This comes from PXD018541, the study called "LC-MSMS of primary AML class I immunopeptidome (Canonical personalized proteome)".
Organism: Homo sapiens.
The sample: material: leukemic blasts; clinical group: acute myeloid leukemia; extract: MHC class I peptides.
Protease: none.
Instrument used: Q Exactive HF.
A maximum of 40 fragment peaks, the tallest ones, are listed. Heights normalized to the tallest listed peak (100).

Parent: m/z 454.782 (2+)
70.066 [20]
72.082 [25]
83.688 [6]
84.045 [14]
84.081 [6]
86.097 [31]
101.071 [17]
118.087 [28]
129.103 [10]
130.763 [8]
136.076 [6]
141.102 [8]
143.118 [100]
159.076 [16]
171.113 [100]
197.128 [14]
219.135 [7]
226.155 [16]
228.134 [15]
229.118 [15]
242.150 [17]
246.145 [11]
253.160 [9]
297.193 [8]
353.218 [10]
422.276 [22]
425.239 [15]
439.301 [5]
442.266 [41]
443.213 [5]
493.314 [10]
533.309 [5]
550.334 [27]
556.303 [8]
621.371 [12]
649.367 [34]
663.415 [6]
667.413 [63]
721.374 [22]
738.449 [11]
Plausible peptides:
* GLAPKPVQV (confidence 0.99)
PTMs: none
Elemental formula: C42H73N11O11
Matched intensity: 78%
Bond coverage: 5 of 8
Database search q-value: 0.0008
Protein's organism: Homo sapiens
Observed mass: 907.549 Da
Residues whose order the peaks leave open: G1-L2, P4-K5, P6-V7
Fragment matches: 118.087 = y1, 246.145 = y2, 442.266 = y4, 667.413 = y6, 738.449 = y7, 171.113 = b2, 242.150 = b3, 663.415 = b7, 228.134 = y2-H2O, 229.118 = y2-NH3, 425.239 = y4-NH3, 143.118 = a2, 197.128 = int(PV), 226.155 = int(PK), 297.193 = int(APK), 422.276 = int(PKPV), 550.334 = int(PKPVQ), 70.066 = imm P, 72.082 = imm V, 84.045 = imm Q-NH3, 84.081 = imm K-NH3, 86.097 = imm L/I, 101.071 = imm Q